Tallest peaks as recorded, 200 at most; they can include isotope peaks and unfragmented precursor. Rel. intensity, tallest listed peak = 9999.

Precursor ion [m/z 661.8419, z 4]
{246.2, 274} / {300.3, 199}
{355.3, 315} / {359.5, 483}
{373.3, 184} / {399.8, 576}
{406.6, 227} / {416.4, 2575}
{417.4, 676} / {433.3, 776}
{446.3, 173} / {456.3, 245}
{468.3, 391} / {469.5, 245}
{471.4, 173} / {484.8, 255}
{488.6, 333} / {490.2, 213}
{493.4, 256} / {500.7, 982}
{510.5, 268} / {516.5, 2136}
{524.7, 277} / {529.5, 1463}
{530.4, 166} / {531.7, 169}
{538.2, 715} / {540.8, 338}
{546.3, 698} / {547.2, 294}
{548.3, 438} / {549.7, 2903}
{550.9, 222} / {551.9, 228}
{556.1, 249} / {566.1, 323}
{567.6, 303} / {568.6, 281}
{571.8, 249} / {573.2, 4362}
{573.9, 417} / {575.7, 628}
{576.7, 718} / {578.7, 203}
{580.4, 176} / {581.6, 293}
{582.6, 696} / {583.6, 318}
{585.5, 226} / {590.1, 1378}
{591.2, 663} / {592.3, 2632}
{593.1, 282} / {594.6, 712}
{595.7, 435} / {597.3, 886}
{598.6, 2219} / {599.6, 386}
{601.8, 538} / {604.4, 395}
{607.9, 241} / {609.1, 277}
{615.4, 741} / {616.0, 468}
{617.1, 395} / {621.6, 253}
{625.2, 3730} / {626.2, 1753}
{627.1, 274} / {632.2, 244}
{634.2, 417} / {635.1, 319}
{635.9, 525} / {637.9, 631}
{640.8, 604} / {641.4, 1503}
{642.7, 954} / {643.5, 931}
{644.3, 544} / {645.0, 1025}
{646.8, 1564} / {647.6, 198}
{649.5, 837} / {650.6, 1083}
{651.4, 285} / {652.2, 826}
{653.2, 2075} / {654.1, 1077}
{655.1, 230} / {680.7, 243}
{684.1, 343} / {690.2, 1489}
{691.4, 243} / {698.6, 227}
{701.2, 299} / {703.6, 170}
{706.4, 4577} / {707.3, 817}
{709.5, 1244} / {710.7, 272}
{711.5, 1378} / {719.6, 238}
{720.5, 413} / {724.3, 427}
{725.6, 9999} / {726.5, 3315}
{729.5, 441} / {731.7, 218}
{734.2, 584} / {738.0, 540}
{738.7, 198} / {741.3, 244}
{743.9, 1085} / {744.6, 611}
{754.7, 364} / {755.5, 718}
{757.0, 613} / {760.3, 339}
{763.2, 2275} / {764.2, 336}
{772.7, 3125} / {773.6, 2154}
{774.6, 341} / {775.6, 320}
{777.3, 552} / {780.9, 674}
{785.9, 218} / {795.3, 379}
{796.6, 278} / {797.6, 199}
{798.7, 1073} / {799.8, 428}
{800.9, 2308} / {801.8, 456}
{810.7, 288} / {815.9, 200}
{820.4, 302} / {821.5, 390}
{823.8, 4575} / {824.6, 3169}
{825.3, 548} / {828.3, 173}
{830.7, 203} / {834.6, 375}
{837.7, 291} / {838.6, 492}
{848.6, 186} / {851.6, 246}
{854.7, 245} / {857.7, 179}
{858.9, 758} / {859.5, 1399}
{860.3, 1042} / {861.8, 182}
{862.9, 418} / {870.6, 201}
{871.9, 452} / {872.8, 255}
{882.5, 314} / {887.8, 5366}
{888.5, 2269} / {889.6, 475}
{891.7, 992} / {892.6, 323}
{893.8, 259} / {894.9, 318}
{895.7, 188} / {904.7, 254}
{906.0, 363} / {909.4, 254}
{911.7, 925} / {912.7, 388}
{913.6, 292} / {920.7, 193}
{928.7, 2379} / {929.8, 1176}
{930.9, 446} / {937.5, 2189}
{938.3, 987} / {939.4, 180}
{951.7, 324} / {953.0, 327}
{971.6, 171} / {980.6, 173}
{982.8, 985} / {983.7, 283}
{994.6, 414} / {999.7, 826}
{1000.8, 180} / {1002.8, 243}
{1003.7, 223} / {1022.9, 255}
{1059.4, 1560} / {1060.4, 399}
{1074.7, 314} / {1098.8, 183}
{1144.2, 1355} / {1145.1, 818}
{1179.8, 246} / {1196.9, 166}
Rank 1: DTTGHGSHVSSIAAGAPVAGVNELGLAR
Match probability: 99%
Modified residues: none | Formula: C111H182N36O39 | Calculated mass: 2643.3365 Da | Mass error: +0.8 ppm | Intensity explained: 43% | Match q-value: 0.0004 | Measured neutral mass: 2643.338 Da | Order not fixed by the main ion series: D1-I12, A13-G15, N22-E23
Ions assigned: y(3) 359.5, y(4) 416.4, y(4)+i 417.4, y(10)^2 500.7, b(17)^3 516.5, y(5) 529.5, y(5)+i 530.4, b(19)^3 573.2, b(20)^3 592.3, y(12)^2 598.6, b(21)^3 625.2, y(6)-NH3 641.4, b(15)^2 690.2, b(23)^3 706.4, b(16)^2 725.6, b(25)^3 763.2, y(7) 772.7, b(26)^3 800.9, b(18)^2 823.8, b(27)^3 824.6, b(20)^2 887.8, y(9)-NH3 911.7, y(9)-NH3+i 912.7, y(9) 928.7, y(9)+i 929.8, b(21)^2 937.5, y(10) 999.7, y(10)+i 1000.8, b(12) 1179.8

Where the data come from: The biological material was derived from Selaginella moellendorffii. Proteins were cut into peptides with trypsin. Instrument for these spectra: Orbitrap Fusion Lumos. MS2 resolution: low (0.5 m/z tolerance).